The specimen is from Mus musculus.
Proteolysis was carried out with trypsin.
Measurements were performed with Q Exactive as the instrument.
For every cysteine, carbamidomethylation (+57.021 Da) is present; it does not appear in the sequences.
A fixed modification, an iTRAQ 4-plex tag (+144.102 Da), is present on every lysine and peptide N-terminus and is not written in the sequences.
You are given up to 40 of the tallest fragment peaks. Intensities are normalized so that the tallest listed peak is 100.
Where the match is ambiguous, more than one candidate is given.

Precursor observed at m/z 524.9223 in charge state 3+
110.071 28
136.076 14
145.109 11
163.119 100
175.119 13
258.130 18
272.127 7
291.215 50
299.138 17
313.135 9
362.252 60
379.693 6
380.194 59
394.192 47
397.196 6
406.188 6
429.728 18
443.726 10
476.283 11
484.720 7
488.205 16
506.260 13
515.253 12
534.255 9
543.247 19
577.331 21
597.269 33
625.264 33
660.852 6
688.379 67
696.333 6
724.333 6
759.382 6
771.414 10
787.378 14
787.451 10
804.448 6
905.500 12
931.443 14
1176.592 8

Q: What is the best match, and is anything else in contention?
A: {"TCHVCGHTLSTR": "99%"}

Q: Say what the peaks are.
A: y(1) (175.119) | y(4) (476.283) | y(5) (577.331) | y(7) (771.414) | y(8) (931.443) | b(2) (406.188) | b(3) (543.247) | b(3) 2+ (272.127) | a(3) (515.253) | immonium H (110.071) | tag ion (145.109)

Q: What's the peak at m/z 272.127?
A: m/z 272.127 is identified as b(3) 2+, representing the first 3 residues (TCH), charge 2+.